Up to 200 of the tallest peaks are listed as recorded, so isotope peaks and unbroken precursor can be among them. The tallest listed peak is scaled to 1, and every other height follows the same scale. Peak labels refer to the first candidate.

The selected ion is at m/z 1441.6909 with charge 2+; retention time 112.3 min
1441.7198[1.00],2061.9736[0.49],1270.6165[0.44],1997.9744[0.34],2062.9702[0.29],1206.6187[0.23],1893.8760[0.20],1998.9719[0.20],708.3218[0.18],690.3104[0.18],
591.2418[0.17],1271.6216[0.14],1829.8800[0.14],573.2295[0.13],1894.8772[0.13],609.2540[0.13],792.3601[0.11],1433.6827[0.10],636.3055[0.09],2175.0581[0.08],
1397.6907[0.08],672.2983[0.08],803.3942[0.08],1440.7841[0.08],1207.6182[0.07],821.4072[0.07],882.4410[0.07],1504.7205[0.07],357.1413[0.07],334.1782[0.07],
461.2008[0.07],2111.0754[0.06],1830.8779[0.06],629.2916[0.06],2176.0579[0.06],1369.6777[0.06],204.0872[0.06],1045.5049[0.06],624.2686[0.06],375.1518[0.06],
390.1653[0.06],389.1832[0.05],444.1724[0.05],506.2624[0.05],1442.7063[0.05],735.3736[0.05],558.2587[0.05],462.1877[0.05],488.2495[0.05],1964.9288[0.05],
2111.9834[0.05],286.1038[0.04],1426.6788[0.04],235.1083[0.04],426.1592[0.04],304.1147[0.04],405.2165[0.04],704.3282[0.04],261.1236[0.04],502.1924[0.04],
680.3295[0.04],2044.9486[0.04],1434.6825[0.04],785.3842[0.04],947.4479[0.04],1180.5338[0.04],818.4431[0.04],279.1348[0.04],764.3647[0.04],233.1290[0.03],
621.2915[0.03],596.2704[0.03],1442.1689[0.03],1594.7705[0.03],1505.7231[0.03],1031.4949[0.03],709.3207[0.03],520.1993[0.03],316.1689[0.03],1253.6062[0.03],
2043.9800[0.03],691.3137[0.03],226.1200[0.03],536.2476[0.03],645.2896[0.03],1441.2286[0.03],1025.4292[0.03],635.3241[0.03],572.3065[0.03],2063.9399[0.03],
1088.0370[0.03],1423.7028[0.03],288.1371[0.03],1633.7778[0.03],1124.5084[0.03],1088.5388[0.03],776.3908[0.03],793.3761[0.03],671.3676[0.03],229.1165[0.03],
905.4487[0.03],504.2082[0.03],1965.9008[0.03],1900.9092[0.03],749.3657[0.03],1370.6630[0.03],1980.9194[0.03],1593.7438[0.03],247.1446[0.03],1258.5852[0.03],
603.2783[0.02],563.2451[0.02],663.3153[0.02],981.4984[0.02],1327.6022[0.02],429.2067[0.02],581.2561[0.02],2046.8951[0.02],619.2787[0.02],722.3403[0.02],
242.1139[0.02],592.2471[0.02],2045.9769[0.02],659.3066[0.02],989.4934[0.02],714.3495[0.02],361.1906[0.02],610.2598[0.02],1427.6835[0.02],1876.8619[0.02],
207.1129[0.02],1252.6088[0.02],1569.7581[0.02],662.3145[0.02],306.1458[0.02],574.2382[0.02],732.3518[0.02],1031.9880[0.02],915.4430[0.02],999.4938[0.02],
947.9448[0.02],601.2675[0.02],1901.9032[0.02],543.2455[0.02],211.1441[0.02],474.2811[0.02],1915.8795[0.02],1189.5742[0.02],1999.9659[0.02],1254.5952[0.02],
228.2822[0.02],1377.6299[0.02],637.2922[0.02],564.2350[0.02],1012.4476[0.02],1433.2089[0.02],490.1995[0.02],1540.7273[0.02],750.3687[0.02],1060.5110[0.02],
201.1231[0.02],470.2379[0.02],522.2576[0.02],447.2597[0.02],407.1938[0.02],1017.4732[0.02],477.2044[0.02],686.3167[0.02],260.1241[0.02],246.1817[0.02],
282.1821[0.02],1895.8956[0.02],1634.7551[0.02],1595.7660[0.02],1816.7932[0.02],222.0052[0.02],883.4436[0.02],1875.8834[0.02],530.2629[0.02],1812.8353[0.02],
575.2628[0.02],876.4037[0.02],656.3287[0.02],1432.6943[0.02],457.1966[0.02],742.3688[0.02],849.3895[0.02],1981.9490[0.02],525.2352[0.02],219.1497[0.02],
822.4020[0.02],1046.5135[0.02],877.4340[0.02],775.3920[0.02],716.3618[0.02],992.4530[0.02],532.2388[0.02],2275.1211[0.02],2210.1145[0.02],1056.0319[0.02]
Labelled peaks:
SF-CO internal: 207.1129
LP internal: 211.1441
FV-CO internal: 219.1497
PQ internal: 226.1200
PY-CO internal: 233.1290
SF internal: 235.1083
TAS-H2O internal: 242.1139
y2: 246.1817
FV internal: 247.1446
TAS internal: 260.1241
PY internal: 261.1236
LPA internal: 282.1821
b3-H2O: 286.1038
ASF-H2O internal: 288.1371
b3: 304.1147
ASF internal: 306.1458
SFV-H2O internal: 316.1689
SFV internal: 334.1782
b4-H2O: 357.1413
FVN internal: 361.1906
b4: 375.1518
YPQ internal: 389.1832
PYE internal: 390.1653
ASFV internal: 405.2165
TASF internal: 407.1938
b5-H2O: 444.1724
SFVL internal: 447.2597
b5: 462.1877
VNM(+15.99)E internal: 490.1995
y4: 522.2576
PAPYE internal: 558.2587
y5-CH4SO: 572.3065
a6: 581.2561
b6-H2O: 591.2418
b6-H2O isotope: 592.2471
b6: 609.2540
b6 isotope: 610.2598
y5-NH3: 619.2787
PYEAY internal: 624.2686
PAPYEA internal: 629.2916
PQYFV internal: 635.3241
y5: 636.3055
a7: 680.3295
b7-H2O: 690.3104
b7-H2O isotope: 691.3137
b7: 708.3218
b7 isotope: 709.3207
y6: 735.3736
PQYFVN internal: 749.3657
PQYFVN internal isotope: 750.3687
b8-H2O: 803.3942
y7-CH4SO: 818.4431
b8: 821.4072
y7: 882.4410
y7 isotope: 883.4436
y15-CH4SO 2+: 915.4430
y15 2+: 947.4479
y15 2+ isotope: 947.9448
b10: 989.4934
y17-CH4SO 2+: 999.4938
y17 2+: 1031.4949
y17 2+ isotope: 1031.9880
y8: 1045.5049
y8 isotope: 1046.5135
y18-CH4SO 2+: 1056.0319
y18 2+: 1088.0370
y18 2+ isotope: 1088.5388
y10-CH4SO: 1206.6187
y10-CH4SO isotope: 1207.6182
y10-H2O: 1252.6088
y10-NH3: 1253.6062
y10: 1270.6165
y10 isotope: 1271.6216
y11-CH4SO: 1369.6777
prec-H2O 2+: 1432.6943
y11: 1433.6827
y11 isotope: 1434.6825
y12: 1504.7205
y12 isotope: 1505.7231
y13-CH4SO: 1569.7581
y13: 1633.7778
y15-CH4SO: 1829.8800
y15-CH4SO isotope: 1830.8779
y15-H2O: 1875.8834
y15-NH3: 1876.8619
y15: 1893.8760
y15 isotope: 1894.8772
y15 2nd isotope: 1895.8956
y16-CH4SO: 1900.9092
y16-CH4SO isotope: 1901.9032
y16: 1964.9288
y17-CH4SO: 1997.9744
y17-CH4SO isotope: 1998.9719
y17-CH4SO 2nd isotope: 1999.9659
y17-H2O: 2043.9800
y17-NH3: 2044.9486
y17: 2061.9736
y17 isotope: 2062.9702
y18: 2175.0581
y18 isotope: 2176.0579
y19-CH4SO: 2210.1145
Top hit: SDTASFVLPAPYEAYPQYFVNM(+15.99)EVK - confident
Modified residues: oxidation on M22
Chemical formula: C134H192N28O41S
Calculated mass: 2881.3520 Da
Bond coverage: 18 of 24

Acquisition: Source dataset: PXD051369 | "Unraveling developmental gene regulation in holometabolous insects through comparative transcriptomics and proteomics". Organism(s): Bombyx mori. Sample conditions: material: whole animal; time: pupa, day 3 post-pupation; stage: pupa. The digesting enzyme was trypsin. Peptides were fragmented with HCD and the spectra were recorded on Orbitrap Exploris 480.